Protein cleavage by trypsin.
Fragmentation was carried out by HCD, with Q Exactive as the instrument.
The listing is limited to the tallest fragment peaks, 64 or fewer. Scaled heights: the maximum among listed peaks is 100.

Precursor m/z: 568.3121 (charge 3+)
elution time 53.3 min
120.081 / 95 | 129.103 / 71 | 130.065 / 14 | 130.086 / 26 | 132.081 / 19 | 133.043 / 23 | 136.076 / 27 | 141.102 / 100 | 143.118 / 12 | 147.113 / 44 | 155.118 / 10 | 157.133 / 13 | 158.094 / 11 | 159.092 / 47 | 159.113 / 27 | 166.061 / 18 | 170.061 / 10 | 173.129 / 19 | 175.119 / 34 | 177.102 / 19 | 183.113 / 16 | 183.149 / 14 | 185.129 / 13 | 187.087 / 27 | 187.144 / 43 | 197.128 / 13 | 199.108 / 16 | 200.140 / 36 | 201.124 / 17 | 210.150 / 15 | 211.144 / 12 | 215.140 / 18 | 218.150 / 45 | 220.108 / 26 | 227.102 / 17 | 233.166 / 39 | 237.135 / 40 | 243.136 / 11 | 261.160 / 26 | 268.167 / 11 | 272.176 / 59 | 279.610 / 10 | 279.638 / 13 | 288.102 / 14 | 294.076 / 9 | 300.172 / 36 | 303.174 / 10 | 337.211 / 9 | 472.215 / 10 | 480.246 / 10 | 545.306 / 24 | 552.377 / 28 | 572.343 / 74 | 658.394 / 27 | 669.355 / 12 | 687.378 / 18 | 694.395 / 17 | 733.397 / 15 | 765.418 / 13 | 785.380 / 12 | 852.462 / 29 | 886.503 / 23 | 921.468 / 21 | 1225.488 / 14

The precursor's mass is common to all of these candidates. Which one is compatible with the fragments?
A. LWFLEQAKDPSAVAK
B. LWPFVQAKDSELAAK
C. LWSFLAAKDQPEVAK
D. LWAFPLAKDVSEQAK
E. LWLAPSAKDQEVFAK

Answer: A
Matched b and y fragment ions: 7 for A, 3 for B, 4 for C, 3 for D and 4 for E.

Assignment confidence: secure, 99%
Assigned peaks:
immonium F 120.08
y1-H2O 129.10
y1-NH3 130.09
y1 147.11
immonium W 159.09
y3++ 159.11
y2-H2O 200.14
y2-NH3 201.12
y2 218.15
a2 272.18
b2 300.17
y6 572.34
y7-H2O 669.36
y7 687.38
y9 886.50